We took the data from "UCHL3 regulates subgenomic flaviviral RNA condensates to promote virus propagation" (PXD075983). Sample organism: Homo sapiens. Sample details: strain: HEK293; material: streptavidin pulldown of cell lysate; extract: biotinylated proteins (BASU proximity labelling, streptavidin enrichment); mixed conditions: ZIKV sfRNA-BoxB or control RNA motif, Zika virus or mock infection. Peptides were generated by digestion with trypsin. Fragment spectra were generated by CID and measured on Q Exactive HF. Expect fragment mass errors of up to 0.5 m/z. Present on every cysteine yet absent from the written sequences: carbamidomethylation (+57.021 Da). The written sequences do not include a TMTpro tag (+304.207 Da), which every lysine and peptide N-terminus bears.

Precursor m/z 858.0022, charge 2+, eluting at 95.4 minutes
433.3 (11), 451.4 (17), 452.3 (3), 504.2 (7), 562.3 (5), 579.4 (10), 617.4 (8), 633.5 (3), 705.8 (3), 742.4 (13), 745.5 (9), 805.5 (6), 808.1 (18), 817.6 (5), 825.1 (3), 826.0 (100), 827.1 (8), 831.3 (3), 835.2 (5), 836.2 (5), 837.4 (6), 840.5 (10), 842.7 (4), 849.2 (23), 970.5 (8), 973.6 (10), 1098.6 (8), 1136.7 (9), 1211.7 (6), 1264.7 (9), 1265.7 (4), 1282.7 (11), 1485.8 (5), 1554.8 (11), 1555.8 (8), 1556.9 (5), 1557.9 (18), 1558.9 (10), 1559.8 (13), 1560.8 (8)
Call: QALQDLYQK
Reliability: very strong, 99%
Modified residues: only the fixed ones; Calculated mass: 1713.9911 Da; Mass error: -0.7 ppm; Intensity explained: 39%; Cleavages seen: 7 of 8; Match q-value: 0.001; Neutral mass: 1713.990 Da; Residues whose order the peaks leave open: D5-L6
Ion assignments:
  849.2 prec-H2O++
  451.4 y1
  742.4 y3
  433.3 b1 or y1-H2O
  1282.7 y8
  579.4 y2
  973.6 b6
  745.5 b4
  1264.7 b8
  1136.7 b7
  970.5 y5
  617.4 b3
  1098.6 y6
  504.2 b2
  1211.7 y7
  562.3 y2-NH3
  452.3 y1 13C